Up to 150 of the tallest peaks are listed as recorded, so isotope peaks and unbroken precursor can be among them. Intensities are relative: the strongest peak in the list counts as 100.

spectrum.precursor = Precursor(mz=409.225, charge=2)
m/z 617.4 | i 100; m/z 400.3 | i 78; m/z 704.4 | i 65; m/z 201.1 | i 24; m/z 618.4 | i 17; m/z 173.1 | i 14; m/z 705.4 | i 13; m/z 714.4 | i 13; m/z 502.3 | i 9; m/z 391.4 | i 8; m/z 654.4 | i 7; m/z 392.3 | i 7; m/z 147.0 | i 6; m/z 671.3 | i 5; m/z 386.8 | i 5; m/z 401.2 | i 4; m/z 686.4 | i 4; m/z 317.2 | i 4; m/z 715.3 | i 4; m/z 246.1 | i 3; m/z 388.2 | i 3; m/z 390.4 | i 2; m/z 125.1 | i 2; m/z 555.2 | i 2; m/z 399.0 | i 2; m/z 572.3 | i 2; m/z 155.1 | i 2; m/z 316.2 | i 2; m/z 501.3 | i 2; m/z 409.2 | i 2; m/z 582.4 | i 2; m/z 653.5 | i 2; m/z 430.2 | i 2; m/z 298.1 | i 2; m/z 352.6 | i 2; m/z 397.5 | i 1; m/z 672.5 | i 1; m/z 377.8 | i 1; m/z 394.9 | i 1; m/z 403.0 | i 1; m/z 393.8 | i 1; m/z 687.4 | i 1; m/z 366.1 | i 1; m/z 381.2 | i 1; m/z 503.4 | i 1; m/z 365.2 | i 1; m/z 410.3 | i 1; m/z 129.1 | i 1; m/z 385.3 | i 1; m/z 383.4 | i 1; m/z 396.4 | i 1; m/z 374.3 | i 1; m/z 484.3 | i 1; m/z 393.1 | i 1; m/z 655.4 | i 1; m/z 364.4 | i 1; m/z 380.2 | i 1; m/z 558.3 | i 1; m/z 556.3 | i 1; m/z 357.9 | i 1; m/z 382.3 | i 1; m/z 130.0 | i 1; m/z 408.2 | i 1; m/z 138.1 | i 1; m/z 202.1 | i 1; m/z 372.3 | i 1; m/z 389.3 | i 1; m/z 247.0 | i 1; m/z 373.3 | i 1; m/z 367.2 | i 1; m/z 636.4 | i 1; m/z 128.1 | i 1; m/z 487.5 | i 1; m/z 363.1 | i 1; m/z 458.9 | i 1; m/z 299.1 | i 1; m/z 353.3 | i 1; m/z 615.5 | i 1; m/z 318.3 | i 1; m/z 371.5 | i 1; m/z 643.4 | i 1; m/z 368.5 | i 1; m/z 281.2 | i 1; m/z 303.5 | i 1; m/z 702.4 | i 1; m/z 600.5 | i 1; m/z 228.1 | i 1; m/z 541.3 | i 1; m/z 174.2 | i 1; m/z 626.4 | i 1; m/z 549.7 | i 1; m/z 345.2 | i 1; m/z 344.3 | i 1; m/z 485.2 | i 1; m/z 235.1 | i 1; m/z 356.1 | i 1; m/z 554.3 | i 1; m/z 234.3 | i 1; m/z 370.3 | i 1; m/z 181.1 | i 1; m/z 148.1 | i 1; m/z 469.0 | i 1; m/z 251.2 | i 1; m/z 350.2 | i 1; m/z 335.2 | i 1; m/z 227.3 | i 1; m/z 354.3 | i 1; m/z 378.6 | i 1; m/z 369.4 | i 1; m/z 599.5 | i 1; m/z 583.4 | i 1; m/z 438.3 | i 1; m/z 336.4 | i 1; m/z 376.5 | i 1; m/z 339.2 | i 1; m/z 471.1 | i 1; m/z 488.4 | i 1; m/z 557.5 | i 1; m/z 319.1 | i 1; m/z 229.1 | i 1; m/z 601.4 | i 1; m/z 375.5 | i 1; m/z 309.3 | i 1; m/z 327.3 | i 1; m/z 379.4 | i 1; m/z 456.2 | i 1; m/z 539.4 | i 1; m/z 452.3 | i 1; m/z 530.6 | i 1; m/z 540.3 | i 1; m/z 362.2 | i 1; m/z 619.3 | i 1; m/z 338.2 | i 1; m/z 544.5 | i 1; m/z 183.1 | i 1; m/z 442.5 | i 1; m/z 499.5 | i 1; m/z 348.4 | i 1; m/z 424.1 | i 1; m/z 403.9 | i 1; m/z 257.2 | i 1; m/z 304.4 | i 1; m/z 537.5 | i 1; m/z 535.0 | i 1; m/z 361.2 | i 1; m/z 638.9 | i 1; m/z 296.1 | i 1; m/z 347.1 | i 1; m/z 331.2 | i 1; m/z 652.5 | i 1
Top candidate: LSDNAAVK
Probability correct: 99%
Mods: none
Formula: C34H60N10O13
Bond coverage: 7 of 7
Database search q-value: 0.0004
From protein: Pyruvate:ferredoxin oxidoreductase (SAMN02745229_01393, A0A1M5XY24)
Organism: Butyrivibrio fibrisolvens
Order not shown by the fragments: none
Annotated peaks:
- 147.0: y1
- 246.1: y2
- 317.2: y3
- 388.2: y4
- 502.3: y5
- 617.4: y6
- 704.4: y7
- 201.1: b2
- 316.2: b3
- 572.3: b6
- 671.3: b7
- 686.4: y7-H2O
- 555.2: b6-NH3
- 654.4: b7-NH3
- 173.1: a2
- 400.3: prec-H2O++
- 389.3: y4 M+1
- 503.4: y5 M+1
- 556.3: b6-NH3 M+1
- 618.4: y6 M+1
- 655.4: b7-NH3 M+1
- 672.5: b7 M+1
- 687.4: y7-H2O M+1
- 705.4: y7 M+1

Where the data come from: Protease: trypsin. How were the ions fragmented? By CID. Low-resolution MS/MS; allow 0.5 m/z on fragment masses.